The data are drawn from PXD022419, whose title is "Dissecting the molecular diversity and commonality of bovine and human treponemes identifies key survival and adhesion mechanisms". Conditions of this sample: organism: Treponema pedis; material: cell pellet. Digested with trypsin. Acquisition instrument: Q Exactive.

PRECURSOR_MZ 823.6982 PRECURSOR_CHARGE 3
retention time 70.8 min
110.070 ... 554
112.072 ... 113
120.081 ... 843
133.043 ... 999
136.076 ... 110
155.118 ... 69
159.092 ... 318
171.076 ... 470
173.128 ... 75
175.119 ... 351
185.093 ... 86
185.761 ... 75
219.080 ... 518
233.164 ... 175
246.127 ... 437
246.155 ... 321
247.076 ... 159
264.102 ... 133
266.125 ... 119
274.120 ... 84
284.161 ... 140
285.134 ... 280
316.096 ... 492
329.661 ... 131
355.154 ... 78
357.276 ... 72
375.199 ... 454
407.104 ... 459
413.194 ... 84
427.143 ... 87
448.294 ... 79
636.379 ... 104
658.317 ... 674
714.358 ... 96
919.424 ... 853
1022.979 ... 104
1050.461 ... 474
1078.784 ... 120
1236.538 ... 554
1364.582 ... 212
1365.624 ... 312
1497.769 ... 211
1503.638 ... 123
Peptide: DMC(+57.02)ITTVFHQWMGGFPADEAR - 99%
Elemental formula: C108H157N29O32S3
Monoisotopic mass: 2468.0712 Da
Precursor mass error: +0.7 ppm
Share of listed intensity explained: 74%
Backbone bonds with an ion: 10 of 20
Protein match: Glutamate mutase epsilon subunit (glmE, S6A3L8)
Measured neutral mass: 2468.073 Da
Residues the ladder does not order: D1-M2, I4-H9, G13-F15, P16-D18
Peaks accounted for:
110.07: Imm-H
120.08: Imm-F
133.04: Imm-C(cam)
159.09: Imm-W
175.12: y(1)+
219.08: a(2)+
246.13: int(C(+57.02)I-CO)
246.16: y(2)+
247.08: b(2)+
266.13: int(HQ)
274.12: int(C(+57.02)I)
285.13: int(FH)
329.66: y(6)++
375.20: y(3)+
407.10: b(3)+
413.19: int(FHQ)
658.32: y(6)+
919.42: y(9)+
1022.98: y(18)-H2O++
1050.46: y(10)+
1236.54: y(11)+
1364.58: y(12)+